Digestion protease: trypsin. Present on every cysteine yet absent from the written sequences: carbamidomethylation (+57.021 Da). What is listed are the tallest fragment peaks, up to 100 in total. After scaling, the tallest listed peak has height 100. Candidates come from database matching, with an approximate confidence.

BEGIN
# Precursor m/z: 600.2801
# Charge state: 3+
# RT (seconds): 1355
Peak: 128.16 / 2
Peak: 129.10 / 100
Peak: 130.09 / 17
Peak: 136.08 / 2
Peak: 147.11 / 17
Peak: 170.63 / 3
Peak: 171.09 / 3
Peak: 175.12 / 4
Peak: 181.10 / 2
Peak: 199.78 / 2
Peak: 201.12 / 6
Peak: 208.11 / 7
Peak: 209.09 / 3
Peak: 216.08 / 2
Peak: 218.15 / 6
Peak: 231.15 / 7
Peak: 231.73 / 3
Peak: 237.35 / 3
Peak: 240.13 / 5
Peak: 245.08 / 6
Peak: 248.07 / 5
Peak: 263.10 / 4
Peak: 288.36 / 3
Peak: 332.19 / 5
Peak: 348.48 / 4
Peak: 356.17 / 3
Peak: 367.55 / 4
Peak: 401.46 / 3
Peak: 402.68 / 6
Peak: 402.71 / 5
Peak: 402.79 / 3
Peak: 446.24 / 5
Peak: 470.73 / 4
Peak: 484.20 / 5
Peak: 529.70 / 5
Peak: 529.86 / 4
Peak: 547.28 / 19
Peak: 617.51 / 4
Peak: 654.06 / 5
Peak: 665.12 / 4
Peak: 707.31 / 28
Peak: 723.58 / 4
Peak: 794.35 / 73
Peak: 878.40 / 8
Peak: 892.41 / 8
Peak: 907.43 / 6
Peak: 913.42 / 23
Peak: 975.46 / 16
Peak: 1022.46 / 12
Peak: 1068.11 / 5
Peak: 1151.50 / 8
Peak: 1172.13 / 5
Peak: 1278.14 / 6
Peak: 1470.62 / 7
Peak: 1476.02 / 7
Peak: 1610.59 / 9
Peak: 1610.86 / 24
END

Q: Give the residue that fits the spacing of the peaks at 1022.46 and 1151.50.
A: Delta = 129.04; match: glutamate (E) (residue mass 129.04).

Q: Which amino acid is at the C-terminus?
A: Lysine, i.e. K.

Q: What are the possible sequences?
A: KFDEKEDISCTNNAK
Chance of being right: 0.99

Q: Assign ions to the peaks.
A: 147.11 (y1), 218.15 (y2), 332.19 (y3), 446.24 (y4), 547.28 (y5), 707.31 (y6), 794.35 (y7), 907.43 (y8), 1022.46 (y9), 1151.50 (y10), 892.41 (b7), 129.10 (y1-H2O), 130.09 (y1-NH3), 201.12 (y2-NH3)

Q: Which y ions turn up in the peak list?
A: y1, y2, y3, y4, y5, y6, y7, y8, y9 and y10.

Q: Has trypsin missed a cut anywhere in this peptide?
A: Cleavage was missed after K1 and K5, for a total of 2.